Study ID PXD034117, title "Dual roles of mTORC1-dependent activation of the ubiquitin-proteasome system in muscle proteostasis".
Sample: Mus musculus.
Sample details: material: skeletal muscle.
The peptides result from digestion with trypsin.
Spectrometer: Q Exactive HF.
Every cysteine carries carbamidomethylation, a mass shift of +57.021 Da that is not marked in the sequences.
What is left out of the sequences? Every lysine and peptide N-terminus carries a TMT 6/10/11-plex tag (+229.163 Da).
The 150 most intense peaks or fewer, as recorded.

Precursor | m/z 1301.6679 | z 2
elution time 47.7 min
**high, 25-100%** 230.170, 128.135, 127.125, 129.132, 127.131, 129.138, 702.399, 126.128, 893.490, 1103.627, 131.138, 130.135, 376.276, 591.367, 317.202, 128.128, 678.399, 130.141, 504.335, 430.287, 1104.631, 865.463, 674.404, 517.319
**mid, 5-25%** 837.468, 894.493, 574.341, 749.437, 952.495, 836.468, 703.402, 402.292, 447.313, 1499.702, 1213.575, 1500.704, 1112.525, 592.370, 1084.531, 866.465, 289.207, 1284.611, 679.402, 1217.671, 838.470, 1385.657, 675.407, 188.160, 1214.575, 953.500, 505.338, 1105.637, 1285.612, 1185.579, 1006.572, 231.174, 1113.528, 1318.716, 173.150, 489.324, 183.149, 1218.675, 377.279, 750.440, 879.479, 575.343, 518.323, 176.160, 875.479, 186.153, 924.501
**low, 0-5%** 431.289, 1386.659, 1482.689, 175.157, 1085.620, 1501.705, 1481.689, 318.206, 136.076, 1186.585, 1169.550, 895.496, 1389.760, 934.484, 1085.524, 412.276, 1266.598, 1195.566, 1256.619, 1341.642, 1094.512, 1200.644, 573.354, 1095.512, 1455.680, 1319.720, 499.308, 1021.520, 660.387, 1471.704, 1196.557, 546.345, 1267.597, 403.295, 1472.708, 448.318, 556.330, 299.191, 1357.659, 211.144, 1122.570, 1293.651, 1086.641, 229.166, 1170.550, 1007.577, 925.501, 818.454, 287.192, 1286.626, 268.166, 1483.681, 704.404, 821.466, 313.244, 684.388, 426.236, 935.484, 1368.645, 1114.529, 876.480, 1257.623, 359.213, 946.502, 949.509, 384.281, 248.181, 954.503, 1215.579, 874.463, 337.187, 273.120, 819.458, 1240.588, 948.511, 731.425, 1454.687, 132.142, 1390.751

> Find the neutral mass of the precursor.
In daltons, 2601.321, from (m/z − 1.00728) × 2.

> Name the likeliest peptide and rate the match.
SLSGQYSCTATNPIGSASSGAK
Reliability: very high
Runners-up: none close

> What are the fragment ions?
376.276 [y1]; 447.313 [y2]; 504.335 [y3]; 591.367 [y4]; 678.399 [y5]; 749.437 [y6]; 836.468 [y7]; 893.490 [y8]; 1006.572 [y9]; 1103.627 [y10]; 1217.671 [y11]; 1318.716 [y12]; 1389.760 [y13]; 317.202 [b1]; 430.287 [b2]; 517.319 [b3]; 574.341 [b4]; 702.399 [b5]; 865.463 [b6]; 952.495 [b7]; 1112.525 [b8]; 1213.575 [b9]; 1284.611 [b10]; 1385.657 [b11]; 1499.702 [b12]; 573.354 [y4-H2O]; 660.387 [y5-H2O]; 731.425 [y6-H2O]; 818.454 [y7-H2O]; 875.479 [y8-H2O]; 1085.620 [y10-H2O]; 1200.644 [y11-NH3]; 412.276 [b2-H2O]; 499.308 [b3-H2O]; 556.330 [b4-H2O]; 684.388 [b5-H2O]; 934.484 [b7-H2O]; 1094.512 [b8-H2O]; 1195.566 [b9-H2O]; 1266.598 [b10-H2O]; 1481.689 [b12-H2O]; 289.207 [a1]; 402.292 [a2]; 489.324 [a3]; 546.345 [a4]; 674.404 [a5]; 837.468 [a6]; 924.501 [a7]; 1084.531 [a8]; 1185.579 [a9]; 1256.619 [a10]; 1357.659 [a11]; 1471.704 [a12]; 183.149 [internal-PI-CO]; 211.144 [internal-PI]; 268.166 [internal-PIG]; 273.120 [internal-SGQ]; 426.236 [internal-TNPI]; 136.076 [immonium Y]; 230.170 [tag ion]; 126.128 [reporter ion]; 127.125 [reporter ion]; 127.131 [reporter ion]; 128.128 [reporter ion]; 128.135 [reporter ion]; 129.132 [reporter ion]; 129.138 [reporter ion]; 130.135 [reporter ion]; 130.141 [reporter ion]; 131.138 [reporter ion]; 132.142 [reporter ion M+1]; 231.174 [tag ion M+1]; 318.206 [b1 M+1]; 377.279 [y1 M+1]; 403.295 [a2 M+1]; 431.289 [b2 M+1]; 448.318 [y2 M+1]; 505.338 [y3 M+1]; 518.323 [b3 M+1]; 575.343 [b4 M+1]; 592.370 [y4 M+1]; 675.407 [a5 M+1]; 679.402 [y5 M+1]; 703.402 [b5 M+1]; 704.404 [b5 M+2]; 750.440 [y6 M+1]; 819.458 [y7-H2O M+1]; 838.470 [a6 M+1]; 866.465 [b6 M+1]; 876.480 [y8-H2O M+1]; 894.493 [y8 M+1]; 895.496 [y8 M+2]; 925.501 [a7 M+1]; 935.484 [b7-H2O M+1]; 953.500 [b7 M+1]; 954.503 [b7 M+2]; 1007.577 [y9 M+1]; 1095.512 [b8-H2O M+1]; 1104.631 [y10 M+1]; 1105.637 [y10 M+2]; 1113.528 [b8 M+1]; 1114.529 [b8 M+2]; 1186.585 [a9 M+1]; 1214.575 [b9 M+1]; 1215.579 [b9 M+2]; 1218.675 [y11 M+1]; 1257.623 [a10 M+1]; 1267.597 [b10-H2O M+1]; 1285.612 [b10 M+1]; 1286.626 [b10 M+2]; 1319.720 [y12 M+1]; 1386.659 [b11 M+1]; 1472.708 [a12 M+1]; 1482.689 [b12-H2O M+1]; 1483.681 [b12-H2O M+2]; 1500.704 [b12 M+1]; 1501.705 [b12 M+2]

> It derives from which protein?
Titin (Ttn, A2ASS6), residues 9010 to 9031.

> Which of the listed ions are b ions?
b1, b2, b3, b4, b5, b6, b7, b8, b9, b10, b11 and b12.

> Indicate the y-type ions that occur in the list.
y1, y2, y3, y4, y5, y6, y7, y8, y9, y10, y11, y12 and y13.

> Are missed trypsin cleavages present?
Zero.